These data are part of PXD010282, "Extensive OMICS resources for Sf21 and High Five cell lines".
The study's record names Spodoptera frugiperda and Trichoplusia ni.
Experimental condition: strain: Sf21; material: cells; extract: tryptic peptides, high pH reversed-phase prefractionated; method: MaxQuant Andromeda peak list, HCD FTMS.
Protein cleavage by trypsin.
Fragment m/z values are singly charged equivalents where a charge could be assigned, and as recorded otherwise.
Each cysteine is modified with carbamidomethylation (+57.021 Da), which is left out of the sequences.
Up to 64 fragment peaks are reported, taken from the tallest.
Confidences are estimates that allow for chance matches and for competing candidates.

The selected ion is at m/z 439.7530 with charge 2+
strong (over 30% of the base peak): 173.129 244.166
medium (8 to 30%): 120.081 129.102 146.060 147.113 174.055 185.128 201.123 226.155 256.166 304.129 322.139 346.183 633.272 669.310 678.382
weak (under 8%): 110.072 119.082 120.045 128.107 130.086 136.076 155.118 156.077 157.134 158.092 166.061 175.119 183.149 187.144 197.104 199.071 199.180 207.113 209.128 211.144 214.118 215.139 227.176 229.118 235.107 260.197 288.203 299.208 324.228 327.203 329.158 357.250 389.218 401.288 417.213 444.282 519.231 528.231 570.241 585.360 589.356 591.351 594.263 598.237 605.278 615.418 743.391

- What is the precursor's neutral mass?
  In daltons, 877.491, from (m/z − 1.00728) × 2.

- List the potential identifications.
  TVSFSLPK, probability 0.99

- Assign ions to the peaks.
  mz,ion
120.081,immonium F
129.102,y1-H2O
130.086,y1-NH3
147.113,y1
173.129,a2
183.149,internal-LP-CO
201.123,b2
207.113,internal-SF-CO
211.144,internal-LP
226.155,y2-H2O
235.107,internal-SF
244.166,y2
304.129,internal-SFS-H2O
322.139,internal-SFS
357.250,y3
417.213,b4-H2O
444.282,y4
591.351,y5
678.382,y6

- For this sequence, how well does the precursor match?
  Calculated m/z: 439.7527; error: +0.6 ppm.